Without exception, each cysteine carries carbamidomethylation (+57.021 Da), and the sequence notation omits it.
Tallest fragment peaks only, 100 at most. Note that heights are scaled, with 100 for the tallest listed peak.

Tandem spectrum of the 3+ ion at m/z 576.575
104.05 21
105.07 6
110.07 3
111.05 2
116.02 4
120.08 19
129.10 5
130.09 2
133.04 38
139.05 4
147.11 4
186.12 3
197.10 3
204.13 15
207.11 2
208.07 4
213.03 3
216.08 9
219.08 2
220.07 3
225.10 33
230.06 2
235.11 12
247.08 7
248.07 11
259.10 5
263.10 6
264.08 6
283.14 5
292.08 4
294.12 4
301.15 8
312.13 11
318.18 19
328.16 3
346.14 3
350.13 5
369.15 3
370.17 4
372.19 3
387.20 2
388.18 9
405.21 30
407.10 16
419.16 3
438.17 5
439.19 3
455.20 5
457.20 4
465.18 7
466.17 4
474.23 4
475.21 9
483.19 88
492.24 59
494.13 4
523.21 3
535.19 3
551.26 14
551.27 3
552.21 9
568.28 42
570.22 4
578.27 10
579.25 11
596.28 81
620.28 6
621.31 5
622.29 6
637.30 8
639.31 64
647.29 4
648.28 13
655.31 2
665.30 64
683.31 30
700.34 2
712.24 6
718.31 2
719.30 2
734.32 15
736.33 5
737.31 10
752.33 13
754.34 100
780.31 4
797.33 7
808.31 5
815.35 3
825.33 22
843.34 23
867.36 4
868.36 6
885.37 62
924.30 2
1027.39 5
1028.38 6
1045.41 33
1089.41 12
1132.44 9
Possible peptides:
- SHSGNISCMDFSSNGK (confidence 99%)
PTMs: only the fixed ones
Molecular formula: C68H106N22O27S2
Calculated monoisotopic mass: 1726.7039 Da
Share of listed intensity explained: 86%
Bonds covered: 14 of 15
Precursor neutral mass: 1726.703 Da
Stretches of unproven order: S1-H2
Peak assignments:
imm(M): 104.05
imm(H): 110.07
imm(F): 120.08
y(1)-H2O: 129.10
y(1)-NH3: 130.09
imm(C(cam)): 133.04
y(1): 147.11
y(2)-H2O: 186.12
a(2): 197.10
y(2): 204.13
internal-FS-CO: 207.11
internal-MD-CO: 219.08
internal-SC-CO: 220.07
b(2): 225.10
internal-SC-H2O: 230.06
internal-FS: 235.11
internal-MD: 247.08
internal-SC: 248.07
internal-SGN: 259.10
internal-DF: 263.10
internal-CM-CO: 264.08
internal-CM: 292.08
b(3)-H2O: 294.12
y(3)-NH3: 301.15
b(3): 312.13
y(3): 318.18
internal-SSNG: 346.14
internal-DFS: 350.13
b(4): 369.15
internal-SGNI: 372.19
y(4)-H2O: 387.20
y(4)-NH3: 388.18
y(4): 405.21
internal-CMD: 407.10
a(5): 455.20
b(5)-H2O: 465.18
b(5)-NH3: 466.17
y(5)-H2O: 474.23
y(5)-NH3: 475.21
b(5): 483.19
y(5): 492.24
internal-SCMD: 494.13
y(9)(2+): 523.21
a(6): 568.28
b(6)-H2O: 578.27
b(6)-NH3: 579.25
b(6): 596.28
y(6)-NH3: 622.29
y(6): 639.31
a(7): 655.31
b(7)-H2O: 665.30
b(7): 683.31
y(7)-H2O: 736.33
y(7)-NH3: 737.31
y(7): 754.34
a(8): 815.35
b(8)-H2O: 825.33
b(8): 843.34
y(8)-H2O: 867.36
y(8)-NH3: 868.36
y(8): 885.37
y(9)-H2O: 1027.39
y(9)-NH3: 1028.38
y(9): 1045.41
b(10): 1089.41
y(10): 1132.44

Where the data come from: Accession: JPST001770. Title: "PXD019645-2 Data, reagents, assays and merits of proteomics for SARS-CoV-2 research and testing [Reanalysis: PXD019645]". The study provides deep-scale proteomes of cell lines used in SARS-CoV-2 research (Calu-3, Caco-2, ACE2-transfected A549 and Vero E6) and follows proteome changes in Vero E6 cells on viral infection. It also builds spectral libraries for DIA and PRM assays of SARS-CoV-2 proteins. The digest was prepared with trypsin. Recorded on Orbitrap Fusion Lumos.